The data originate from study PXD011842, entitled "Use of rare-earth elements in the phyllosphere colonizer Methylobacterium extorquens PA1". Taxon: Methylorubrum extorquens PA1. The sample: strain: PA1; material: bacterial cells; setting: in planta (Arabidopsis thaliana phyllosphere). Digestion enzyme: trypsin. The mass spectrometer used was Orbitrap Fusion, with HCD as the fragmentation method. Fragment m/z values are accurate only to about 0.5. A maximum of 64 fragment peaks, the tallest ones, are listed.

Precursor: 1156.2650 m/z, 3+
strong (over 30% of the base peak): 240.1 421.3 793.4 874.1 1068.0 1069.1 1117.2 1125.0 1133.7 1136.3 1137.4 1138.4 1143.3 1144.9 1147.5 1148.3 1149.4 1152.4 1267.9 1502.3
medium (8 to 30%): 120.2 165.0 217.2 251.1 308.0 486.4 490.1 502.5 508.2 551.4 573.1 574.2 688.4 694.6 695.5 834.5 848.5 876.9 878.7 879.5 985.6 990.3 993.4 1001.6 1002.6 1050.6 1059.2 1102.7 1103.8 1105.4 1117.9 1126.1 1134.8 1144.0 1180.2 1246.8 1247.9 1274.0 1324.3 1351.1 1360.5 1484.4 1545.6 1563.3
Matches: {"[+43.0058]-TLYSGEVEAVQLPGSEGEMTVLPGHAPVLTTLK": "low, 40%"}
Measured neutral mass: 3465.773 Da
Fragment annotation:
1133.7	y11
1246.8	y12
1068.0	y21 2+
421.3	b3
508.2	b4
694.6	b6
793.4	b7
993.4	b9
240.1	b2-H2O
490.1	b4-H2O or y9 2+
1134.8	y11 M+1
1247.9	y12 M+1